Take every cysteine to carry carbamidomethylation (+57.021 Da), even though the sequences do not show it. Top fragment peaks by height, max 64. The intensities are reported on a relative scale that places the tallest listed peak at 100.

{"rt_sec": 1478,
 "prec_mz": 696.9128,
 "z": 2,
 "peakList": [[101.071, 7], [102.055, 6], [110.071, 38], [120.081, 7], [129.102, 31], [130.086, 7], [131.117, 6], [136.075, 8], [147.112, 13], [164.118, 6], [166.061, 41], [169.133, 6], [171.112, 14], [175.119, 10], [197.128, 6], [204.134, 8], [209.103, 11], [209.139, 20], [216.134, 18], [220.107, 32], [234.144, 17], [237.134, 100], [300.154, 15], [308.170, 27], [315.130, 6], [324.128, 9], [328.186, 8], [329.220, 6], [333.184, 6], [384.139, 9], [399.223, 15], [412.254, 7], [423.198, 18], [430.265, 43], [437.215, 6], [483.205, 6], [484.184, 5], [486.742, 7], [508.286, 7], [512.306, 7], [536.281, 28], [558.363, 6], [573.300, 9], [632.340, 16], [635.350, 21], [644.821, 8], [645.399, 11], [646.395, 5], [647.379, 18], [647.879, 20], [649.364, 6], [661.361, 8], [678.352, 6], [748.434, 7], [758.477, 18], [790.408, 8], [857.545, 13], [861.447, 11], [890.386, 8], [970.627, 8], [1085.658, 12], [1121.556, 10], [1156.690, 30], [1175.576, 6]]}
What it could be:
1. VHADLVISKPVSK: 0.99
PTMs: none; Formula: C63H109N17O18; Theoretical neutral mass: 1391.8136 Da; Explained intensity: 67%; Bonds covered: 11 of 12; Source protein: AT-rich interactive domain-containing protein 4B (ARID4B, Q4LE39); Organism: Homo sapiens; Measured neutral mass: 1391.811 Da; Order taken from the database: P10-V11
Interpreted peaks:
- 110.071: Imm-H
- 129.102: y1-H2O
- 130.086: y1-NH3
- 147.112: y1
- 169.133: int. PV-CO
- 197.128: int. PV
- 209.103: int. HA
- 209.139: a2
- 216.134: y2-H2O
- 234.144: y2
- 237.134: b2
- 300.154: int. ADL
- 308.170: b3
- 324.128: int. HAD
- 328.186: int. DLV
- 329.220: int. ISK
- 399.223: int. ADLV
- 412.254: y4-H2O
- 423.198: b4
- 430.265: y4
- 437.215: int. HADL
- 508.286: a5
- 536.281: b5
- 558.363: y5
- 635.350: b6
- 647.379: y12^2
- 647.879: y12^2 13C
- 748.434: b7
- 758.477: y7
- 857.545: y8
- 970.627: y9
- 1085.658: y10
- 1156.690: y11

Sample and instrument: Species of origin: Homo sapiens. Recorded for this sample: run type: fraction series; strain: MHCC97H; material: cells; health: hepatocellular carcinoma; method: Q Exactive, data-dependent LC-MS/MS. Note that fragmentation was by HCD.